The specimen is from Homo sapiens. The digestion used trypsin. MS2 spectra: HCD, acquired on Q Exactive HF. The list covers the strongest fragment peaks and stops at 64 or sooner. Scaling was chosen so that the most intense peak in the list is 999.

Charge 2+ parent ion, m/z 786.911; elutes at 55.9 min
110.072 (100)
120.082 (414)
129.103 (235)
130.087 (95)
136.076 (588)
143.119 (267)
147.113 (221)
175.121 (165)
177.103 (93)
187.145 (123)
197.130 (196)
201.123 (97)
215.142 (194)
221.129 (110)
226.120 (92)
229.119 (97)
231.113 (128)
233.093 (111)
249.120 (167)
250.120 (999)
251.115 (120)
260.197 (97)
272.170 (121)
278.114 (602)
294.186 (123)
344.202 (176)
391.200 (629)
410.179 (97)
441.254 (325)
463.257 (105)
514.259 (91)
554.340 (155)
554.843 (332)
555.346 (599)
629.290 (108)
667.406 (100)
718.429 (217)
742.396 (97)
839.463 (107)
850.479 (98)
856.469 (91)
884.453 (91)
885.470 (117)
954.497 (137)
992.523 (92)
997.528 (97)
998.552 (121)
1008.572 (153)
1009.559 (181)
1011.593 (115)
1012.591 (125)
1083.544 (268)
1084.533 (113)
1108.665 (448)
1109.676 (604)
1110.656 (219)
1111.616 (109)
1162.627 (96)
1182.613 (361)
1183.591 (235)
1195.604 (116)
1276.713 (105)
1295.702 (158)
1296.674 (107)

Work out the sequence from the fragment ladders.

The precursor is at m/z 786.911, its charge is 2+, and its neutral mass is 1571.807 Da.

Reading from the C-terminal end, the y series starts at water plus a proton (19.018):
y1 147.113: +128.095 = K
y2 294.186: +147.073 = F
y3 441.254: +147.068 = F
y4 554.340: +113.086 = L/I
y5 667.406: +113.066 = L/I
y7 839.463: +172.057 = a gap (could be D + G, in either order)
y8 954.497: +115.034 = D
y9 1083.544: +129.047 = E
y10 1182.613: +99.069 = V
y11 1295.702: +113.089 = L/I
From the final y ion to the whole peptide (MH+): 277.11 = a gap (could be N + Y, in either order)

For the b series, read from the N-terminus and start from a proton (1.007):
b2 278.114: +277.107 = a gap (could be N + Y, in either order)
b3 391.200: +113.086 = L/I

The steps fix (277.107 Da)LVED(172.057 Da)LLFFK, where a mass stands for residues that they leave open. Each L may be isoleucine.

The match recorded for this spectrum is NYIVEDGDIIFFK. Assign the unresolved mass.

Gap 277.107 -> NY (277.106)
Gap 172.057 -> GD (172.048)
The whole peptide comes to 1571.787 Da, against 1571.807 measured.

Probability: 99%
Explained peaks:
- 147.113: y1
- 294.186: y2
- 441.254: y3
- 554.340: y4
- 667.406: y5
- 839.463: y7
- 954.497: y8
- 1083.544: y9
- 1182.613: y10
- 1295.702: y11
- 278.114: b2
- 391.200: b3
- 129.103: y1-H2O
- 130.087: y1-NH3
- 250.120: a2
- 201.123: internal VE-CO
- 229.119: internal VE
- 120.082: imm F
- 136.076: imm Y